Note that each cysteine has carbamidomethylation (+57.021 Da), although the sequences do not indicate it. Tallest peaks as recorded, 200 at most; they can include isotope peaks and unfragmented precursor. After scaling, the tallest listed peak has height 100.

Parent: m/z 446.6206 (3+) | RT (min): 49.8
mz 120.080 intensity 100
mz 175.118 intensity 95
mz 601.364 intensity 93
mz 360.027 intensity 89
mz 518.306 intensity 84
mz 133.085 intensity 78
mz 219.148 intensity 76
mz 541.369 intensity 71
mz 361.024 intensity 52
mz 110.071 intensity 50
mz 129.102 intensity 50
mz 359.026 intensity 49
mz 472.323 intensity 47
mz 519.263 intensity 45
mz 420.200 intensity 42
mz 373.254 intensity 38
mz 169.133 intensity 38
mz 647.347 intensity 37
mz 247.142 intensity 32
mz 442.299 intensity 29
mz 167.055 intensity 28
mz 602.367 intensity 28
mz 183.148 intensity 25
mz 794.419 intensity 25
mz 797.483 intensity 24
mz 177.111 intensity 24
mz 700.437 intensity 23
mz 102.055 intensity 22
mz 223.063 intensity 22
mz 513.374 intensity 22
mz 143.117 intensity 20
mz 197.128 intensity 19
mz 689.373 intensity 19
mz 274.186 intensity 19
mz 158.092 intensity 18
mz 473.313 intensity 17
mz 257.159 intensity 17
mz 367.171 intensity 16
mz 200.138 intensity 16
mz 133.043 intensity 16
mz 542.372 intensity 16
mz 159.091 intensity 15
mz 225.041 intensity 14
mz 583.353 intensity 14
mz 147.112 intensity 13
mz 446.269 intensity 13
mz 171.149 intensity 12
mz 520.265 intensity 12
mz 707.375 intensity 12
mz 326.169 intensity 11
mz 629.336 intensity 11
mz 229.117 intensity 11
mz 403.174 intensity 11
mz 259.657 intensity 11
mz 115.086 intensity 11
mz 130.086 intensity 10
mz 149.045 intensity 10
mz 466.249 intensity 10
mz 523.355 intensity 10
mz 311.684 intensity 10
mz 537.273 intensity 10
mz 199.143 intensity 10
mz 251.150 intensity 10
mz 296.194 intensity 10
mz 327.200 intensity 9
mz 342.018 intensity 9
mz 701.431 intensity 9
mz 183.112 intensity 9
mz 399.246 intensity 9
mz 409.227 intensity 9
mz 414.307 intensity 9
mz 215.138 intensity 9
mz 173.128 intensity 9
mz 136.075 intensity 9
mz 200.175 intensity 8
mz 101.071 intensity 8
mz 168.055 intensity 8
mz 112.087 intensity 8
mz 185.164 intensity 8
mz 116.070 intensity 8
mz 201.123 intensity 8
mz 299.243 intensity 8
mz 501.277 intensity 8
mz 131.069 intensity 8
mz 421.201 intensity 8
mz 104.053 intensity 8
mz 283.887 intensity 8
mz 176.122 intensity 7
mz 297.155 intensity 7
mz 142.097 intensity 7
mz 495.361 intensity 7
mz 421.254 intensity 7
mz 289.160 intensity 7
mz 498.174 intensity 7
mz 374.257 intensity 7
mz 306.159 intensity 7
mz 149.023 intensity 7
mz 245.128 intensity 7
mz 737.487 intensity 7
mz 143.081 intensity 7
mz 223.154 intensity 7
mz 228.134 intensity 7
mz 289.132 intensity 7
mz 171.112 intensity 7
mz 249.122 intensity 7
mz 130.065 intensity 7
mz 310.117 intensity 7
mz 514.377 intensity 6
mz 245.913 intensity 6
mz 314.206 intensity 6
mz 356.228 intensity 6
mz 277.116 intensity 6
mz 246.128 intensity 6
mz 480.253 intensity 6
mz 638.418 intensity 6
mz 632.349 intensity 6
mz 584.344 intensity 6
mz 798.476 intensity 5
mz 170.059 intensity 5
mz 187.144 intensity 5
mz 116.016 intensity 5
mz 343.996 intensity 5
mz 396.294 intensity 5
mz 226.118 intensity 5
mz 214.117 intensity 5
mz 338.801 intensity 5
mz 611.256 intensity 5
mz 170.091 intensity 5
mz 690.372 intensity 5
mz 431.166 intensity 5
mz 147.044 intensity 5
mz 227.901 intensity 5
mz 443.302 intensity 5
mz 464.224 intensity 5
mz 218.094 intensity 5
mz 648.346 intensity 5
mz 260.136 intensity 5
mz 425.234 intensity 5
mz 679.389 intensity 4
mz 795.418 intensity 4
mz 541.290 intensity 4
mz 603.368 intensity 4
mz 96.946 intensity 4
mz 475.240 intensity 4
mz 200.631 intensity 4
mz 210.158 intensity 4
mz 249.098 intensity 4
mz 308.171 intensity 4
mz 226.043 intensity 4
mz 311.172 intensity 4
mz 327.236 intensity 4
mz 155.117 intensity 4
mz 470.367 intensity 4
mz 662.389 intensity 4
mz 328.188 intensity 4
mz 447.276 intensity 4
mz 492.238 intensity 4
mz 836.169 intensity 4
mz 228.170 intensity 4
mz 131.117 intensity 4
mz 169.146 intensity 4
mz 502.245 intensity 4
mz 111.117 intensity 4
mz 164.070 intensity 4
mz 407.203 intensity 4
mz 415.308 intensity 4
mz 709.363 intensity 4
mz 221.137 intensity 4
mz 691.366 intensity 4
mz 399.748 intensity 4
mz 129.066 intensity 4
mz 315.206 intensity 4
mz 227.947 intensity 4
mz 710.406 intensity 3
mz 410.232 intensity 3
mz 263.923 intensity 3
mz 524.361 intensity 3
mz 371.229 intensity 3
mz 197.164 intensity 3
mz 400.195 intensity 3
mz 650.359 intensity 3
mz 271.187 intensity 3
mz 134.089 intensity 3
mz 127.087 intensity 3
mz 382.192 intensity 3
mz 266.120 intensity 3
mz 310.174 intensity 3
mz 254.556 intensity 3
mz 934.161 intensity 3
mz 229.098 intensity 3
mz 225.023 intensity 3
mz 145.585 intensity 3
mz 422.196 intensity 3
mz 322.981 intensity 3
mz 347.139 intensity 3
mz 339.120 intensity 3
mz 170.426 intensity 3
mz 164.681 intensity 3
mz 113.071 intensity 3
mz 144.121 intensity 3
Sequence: KVTIVPVEVVVR
Match confidence: 0.99
Modifications: none; Chemical formula: C62H112N16O16; Calculated mass: 1336.8442 Da; Precursor mass error: -3.2 ppm; Explained intensity: 28%; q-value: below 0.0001; From protein: Phosphoribosylaminoimidazole-succinocarboxamide synthase (purC, A0A0K2G9W0); Organism: Nitrospira moscoviensis; Residues whose order the peaks leave open: K1-V2, T3-I4
What each peak is: 175.118 (y1), 274.186 (y2), 373.254 (y3), 472.323 (y4), 601.364 (y5), 700.437 (y6), 797.483 (y7), 399.246 (y7^2+), 228.170 (b2), 442.299 (b4), 541.369 (b5), 271.187 (b5^2+), 638.418 (b6), 737.487 (b7), 158.092 (y1-17), 257.159 (y2-17), 356.228 (y3-17), 583.353 (y5-18), 210.158 (b2-18), 523.355 (b5-18), 200.175 (a2), 414.307 (a4), 513.374 (a5), 296.194 (internal VPV), 314.206 (internal VTI), 326.169 (internal PVE), 425.234 (internal VPVE), 102.055 (immonium E), 112.087 (immonium R-17), 176.122 (y1 iso1), 374.257 (y3 iso1), 399.748 (y7^2+ iso1), 415.308 (a4 iso1), 443.302 (b4 iso1), 514.377 (a5 iso1), 524.361 (b5-18 iso1), 542.372 (b5 iso1), 602.367 (y5 iso1), 603.368 (y5 iso2)

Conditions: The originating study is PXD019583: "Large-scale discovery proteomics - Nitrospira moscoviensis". The sample originates from Nitrospira moscoviensis. Sample details: run type: fraction series; strain: M-1; genome: NZ_CP011801.1; material: cells; medium: NOB mineral salts medium with nitrite; setting: membrane bioreactor, steady state; extract: soluble protein fraction, high pH reversed-phase fractionated; fraction: high pH fraction 6. enzyme=trypsin. Spectrometer: Q Exactive.